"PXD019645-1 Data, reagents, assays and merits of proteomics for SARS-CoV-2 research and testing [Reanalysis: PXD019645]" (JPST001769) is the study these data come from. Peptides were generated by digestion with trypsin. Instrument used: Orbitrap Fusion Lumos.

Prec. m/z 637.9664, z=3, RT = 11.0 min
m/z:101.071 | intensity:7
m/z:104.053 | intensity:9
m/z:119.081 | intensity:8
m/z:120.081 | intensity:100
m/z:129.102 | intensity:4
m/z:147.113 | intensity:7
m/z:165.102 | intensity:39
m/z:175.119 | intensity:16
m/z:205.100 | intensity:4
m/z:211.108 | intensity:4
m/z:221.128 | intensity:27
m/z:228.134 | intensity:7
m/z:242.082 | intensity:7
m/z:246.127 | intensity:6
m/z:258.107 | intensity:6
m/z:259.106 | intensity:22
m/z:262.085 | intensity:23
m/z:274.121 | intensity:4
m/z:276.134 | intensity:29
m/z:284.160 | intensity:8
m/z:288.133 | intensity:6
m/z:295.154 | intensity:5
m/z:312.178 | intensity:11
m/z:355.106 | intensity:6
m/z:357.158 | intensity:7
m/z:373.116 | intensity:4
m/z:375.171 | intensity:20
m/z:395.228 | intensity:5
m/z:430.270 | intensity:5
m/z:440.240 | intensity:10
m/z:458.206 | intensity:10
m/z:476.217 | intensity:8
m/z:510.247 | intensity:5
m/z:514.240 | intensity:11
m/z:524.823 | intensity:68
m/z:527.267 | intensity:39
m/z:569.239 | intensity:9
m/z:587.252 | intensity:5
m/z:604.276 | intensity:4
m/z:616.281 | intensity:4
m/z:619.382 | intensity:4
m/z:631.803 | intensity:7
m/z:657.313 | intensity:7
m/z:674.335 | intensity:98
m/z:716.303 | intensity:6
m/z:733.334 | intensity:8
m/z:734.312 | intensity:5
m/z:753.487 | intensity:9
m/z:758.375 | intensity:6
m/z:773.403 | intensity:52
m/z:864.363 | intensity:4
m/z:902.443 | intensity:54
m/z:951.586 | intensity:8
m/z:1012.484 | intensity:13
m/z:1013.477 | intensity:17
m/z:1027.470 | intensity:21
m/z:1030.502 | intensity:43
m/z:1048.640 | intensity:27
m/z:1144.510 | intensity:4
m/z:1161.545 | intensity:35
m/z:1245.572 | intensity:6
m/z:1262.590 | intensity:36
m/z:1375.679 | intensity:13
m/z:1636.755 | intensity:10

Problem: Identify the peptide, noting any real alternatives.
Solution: FQTC[Carbamidomethyl]LTMQEVFSQHR
ID confidence: firm, 99%

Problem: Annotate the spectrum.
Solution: 101.071 imm Q, 104.053 imm M, 120.081 imm F, 175.119 y1+, 246.127 int. C[Carbamidomethyl]L-CO, 258.107 int. QE, 259.106 b2-NH3+, 262.085 int. TC[Carbamidomethyl], 274.121 int. C[Carbamidomethyl]L, 276.134 b2+, 295.154 y2-NH3+, 312.178 y2+, 357.158 int. TC[Carbamidomethyl]L-H2O, 375.171 int. TC[Carbamidomethyl]L, 440.240 y3+, 476.217 int. TC[Carbamidomethyl]LT, 527.267 y4+, 631.803 y10++, 657.313 y5-NH3+, 674.335 y5+, 733.334 b6-H2O+, 734.312 b6-NH3+, 773.403 y6+, 902.443 y7+, 1013.477 y8-NH3+, 1030.502 y8+, 1144.510 y9-NH3+, 1161.545 y9+, 1245.572 y10-NH3+, 1262.590 y10+, 1375.679 y11+, 1636.755 y13+

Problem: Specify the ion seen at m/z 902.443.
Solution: It is y7+ at m/z 902.443: the last 7 residues (EVFSQHR), charge 1+.

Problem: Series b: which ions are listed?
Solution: b2.